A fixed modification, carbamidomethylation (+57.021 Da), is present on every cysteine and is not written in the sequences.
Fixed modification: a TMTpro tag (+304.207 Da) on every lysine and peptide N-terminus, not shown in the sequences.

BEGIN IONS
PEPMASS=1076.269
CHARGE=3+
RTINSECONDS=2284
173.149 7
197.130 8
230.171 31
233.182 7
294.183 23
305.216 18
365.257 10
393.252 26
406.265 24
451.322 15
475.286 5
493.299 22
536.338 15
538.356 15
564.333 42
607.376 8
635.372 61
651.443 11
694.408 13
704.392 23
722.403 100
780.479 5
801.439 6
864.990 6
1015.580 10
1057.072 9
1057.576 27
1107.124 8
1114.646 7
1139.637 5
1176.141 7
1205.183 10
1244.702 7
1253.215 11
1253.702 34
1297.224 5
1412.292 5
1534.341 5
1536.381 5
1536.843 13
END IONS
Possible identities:
* TSAASPPVVPSAEQPRPIVEEELSK 99%
Monoisotopic mass: 3225.7742 Da; Backbone bonds with an ion: 12 of 24; Measured neutral mass: 3225.785 Da
Labelled peaks: 451.322 (y1); 538.356 (y2); 651.443 (y3); 780.479 (y4); 864.990 (y12 2+); 1057.072 (y16 2+); 1253.215 (y20 2+); 406.265 (b1); 493.299 (b2); 564.333 (b3); 635.372 (b4); 722.403 (b5); 1015.580 (b8); 1114.646 (b9); 1244.702 (y20-NH3 2+); 475.286 (b2-H2O); 704.392 (b5-H2O); 801.439 (b6-H2O); 536.338 (a3); 607.376 (a4); 694.408 (a5); 197.130 (int(PV)); 294.183 (int(PPV)); 393.252 (int(PPVV)); 305.216 (intact tag)

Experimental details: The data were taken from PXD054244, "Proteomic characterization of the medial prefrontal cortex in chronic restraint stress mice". The sample material stems from Mus musculus. Experimental condition: material: medial prefrontal cortex. The peptides come from proteins digested with trypsin. Instrument: Orbitrap Fusion Lumos.